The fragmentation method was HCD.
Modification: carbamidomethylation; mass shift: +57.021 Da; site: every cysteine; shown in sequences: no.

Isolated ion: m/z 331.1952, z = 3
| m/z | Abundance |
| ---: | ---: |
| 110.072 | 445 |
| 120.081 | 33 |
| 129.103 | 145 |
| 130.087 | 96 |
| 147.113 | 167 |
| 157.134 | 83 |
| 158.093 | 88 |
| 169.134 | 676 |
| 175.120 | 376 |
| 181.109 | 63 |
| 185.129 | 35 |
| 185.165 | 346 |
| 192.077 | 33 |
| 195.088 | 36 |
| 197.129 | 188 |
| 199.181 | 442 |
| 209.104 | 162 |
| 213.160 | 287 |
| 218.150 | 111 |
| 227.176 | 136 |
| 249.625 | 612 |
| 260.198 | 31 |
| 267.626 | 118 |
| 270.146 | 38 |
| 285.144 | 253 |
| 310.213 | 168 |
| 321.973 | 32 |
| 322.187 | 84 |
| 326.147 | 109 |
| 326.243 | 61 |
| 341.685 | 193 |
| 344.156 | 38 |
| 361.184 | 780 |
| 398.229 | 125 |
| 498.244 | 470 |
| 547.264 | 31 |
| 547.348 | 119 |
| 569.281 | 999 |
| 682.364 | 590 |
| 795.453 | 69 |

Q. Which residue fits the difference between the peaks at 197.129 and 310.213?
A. Gap of 113.084 observed, consistent with residue mass 113.084 for leucine or isoleucine (L/I).

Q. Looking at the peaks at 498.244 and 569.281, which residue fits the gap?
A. The two peaks differ by 71.037; this matches alanine (A), residue mass 71.037.

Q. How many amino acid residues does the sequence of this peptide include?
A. It contains 9 residues.

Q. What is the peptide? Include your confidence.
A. PVLLAHGER, 99%

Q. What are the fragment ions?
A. 175.120 = y1; 361.184 = y3; 498.244 = y4; 249.625 = y4^2; 569.281 = y5; 285.144 = y5^2; 682.364 = y6; 341.685 = y6^2; 795.453 = y7; 398.229 = y7^2; 197.129 = b2; 310.213 = b3; 158.093 = y1-NH3; 344.156 = y3-NH3; 169.134 = a2; 157.134 = LA-CO internal; 181.109 = AH-CO internal; 185.129 = LA internal; 185.165 = VL-CO internal; 195.088 = HG internal; 199.181 = LL-CO internal; 209.104 = AH internal; 213.160 = VL internal; 227.176 = LL internal; 322.187 = LAH internal; 326.243 = VLL internal; 110.072 = imm. H

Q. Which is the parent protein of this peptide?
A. 26S proteasome non-ATPase regulatory subunit 2 (PSMD2, Q13200), residues 871 to 879.

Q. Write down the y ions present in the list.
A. y1, y3, y4, y5, y6 and y7.

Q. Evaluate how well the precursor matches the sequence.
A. The error is +2.7 ppm relative to the theoretical m/z of 331.1943.

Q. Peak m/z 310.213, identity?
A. What appears at m/z 310.213 is b3, namely the first 3 residues (PVL), charge 1+.